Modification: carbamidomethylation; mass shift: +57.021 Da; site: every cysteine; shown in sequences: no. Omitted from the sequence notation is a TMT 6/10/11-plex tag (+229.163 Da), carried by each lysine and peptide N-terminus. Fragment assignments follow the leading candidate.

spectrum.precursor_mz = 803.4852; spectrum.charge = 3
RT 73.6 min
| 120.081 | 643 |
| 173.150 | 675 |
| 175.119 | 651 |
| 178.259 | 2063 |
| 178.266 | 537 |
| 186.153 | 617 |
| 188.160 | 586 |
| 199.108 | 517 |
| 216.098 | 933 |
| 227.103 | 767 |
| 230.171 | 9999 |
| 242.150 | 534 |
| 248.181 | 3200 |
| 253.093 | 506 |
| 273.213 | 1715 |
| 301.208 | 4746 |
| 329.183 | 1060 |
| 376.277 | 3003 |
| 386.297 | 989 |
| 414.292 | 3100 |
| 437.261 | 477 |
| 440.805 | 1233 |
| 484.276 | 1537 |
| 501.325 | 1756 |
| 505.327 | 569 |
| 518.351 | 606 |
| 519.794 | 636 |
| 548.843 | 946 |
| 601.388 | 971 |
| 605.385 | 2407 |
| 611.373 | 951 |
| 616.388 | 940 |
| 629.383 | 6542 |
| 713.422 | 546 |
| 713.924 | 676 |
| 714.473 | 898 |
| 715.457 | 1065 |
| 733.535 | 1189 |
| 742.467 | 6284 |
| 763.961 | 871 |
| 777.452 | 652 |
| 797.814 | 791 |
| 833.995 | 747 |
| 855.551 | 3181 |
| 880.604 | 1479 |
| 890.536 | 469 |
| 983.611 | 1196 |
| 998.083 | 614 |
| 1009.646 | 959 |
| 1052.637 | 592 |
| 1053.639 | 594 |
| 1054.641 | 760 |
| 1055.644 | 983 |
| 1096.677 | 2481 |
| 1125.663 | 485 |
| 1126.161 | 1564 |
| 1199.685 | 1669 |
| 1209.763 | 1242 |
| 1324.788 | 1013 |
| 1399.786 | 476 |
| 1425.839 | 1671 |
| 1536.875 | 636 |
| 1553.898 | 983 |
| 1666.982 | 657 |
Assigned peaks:
Imm-F: 120.081
SQ internal: 216.098
whole tag: 230.171
QL internal: 242.150
a1: 273.213
b1: 301.208
ISQ internal: 329.183
y1: 376.277
a2: 386.297
b2: 414.292
y3²⁺: 440.805
b3: 501.325
y4²⁺: 505.327
y5²⁺: 548.843
a4: 601.388
y6²⁺: 605.385
b4-H2O: 611.373
b4: 629.383
y8²⁺: 713.422
y8²⁺ iso1: 713.924
a5: 714.473
y2: 733.535
b5: 742.467
y9²⁺: 777.452
p-NH3³⁺: 797.814
y10²⁺: 833.995
b6: 855.551
y3: 880.604
y11²⁺: 890.536
b7: 983.611
y13²⁺: 998.083
y4: 1009.646
y5: 1096.677
b9: 1199.685
y6: 1209.763
y7: 1324.788
y8: 1425.839
y9-NH3: 1536.875
y9: 1553.898
y10: 1666.982
Call: AISQLLQTDLSEFKK
Estimated probability: 0.99
Calculated monoisotopic mass: 2407.4295 Da
Precursor neutral mass: 2407.434 Da

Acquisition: Source organism: Cricetulus griseus. Sample conditions: tmt channels: CHO-K1-IgG cells, CHL-YN-IgG cells, lung tissue (triplicates); fraction: 24. The digesting enzyme was trypsin. Fragmentation: HCD; instrument: Orbitrap Fusion Lumos.